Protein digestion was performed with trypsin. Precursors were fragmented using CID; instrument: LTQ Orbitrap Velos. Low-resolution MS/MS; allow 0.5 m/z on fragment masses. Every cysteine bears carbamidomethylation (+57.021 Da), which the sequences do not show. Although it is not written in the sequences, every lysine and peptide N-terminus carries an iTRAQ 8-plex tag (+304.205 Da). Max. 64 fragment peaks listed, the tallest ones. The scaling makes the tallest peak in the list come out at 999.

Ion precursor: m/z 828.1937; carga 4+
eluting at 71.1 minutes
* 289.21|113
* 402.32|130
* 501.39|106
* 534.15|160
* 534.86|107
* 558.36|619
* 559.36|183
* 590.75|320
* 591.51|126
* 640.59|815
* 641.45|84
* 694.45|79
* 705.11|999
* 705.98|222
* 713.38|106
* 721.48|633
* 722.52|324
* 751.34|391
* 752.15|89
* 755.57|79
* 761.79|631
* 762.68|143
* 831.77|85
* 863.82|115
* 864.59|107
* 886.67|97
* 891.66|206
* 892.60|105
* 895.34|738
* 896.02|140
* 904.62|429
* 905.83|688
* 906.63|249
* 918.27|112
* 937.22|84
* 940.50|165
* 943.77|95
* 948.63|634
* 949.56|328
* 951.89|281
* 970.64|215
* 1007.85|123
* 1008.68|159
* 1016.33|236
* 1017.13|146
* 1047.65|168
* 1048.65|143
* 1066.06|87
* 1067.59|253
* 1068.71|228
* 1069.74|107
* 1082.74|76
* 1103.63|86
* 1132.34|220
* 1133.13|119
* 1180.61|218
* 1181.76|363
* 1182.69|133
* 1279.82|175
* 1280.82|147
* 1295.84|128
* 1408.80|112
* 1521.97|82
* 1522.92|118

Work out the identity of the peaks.
289.21 (y2); 402.32 (y3); 501.39 (y4); 558.36 (y5); 721.48 (y6); 891.66 (y8); 948.63 (y9); 1047.65 (y10); 751.34 (y14^2+); 895.34 (y16^2+); 951.89 (y17^2+); 1016.33 (y18^2+); 694.45 (b3); 904.62 (b5); 1067.59 (b6); 1180.61 (b7); 1279.82 (b8); 640.59 (b8^2+); 1408.80 (b9); 705.11 (b9^2+); 1521.97 (b10); 1082.74 (b15^2+); 1132.34 (b16^2+); 1181.76 (b17^2+); 559.36 (y5 M+1); 722.52 (y6 M+1); 892.60 (y8 M+1); 949.56 (y9 M+1); 1280.82 (b8 M+1)

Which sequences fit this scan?
LM(ox)EPIYLVEIQCPEQVVGGIYGVLNR
Conf.: 0.99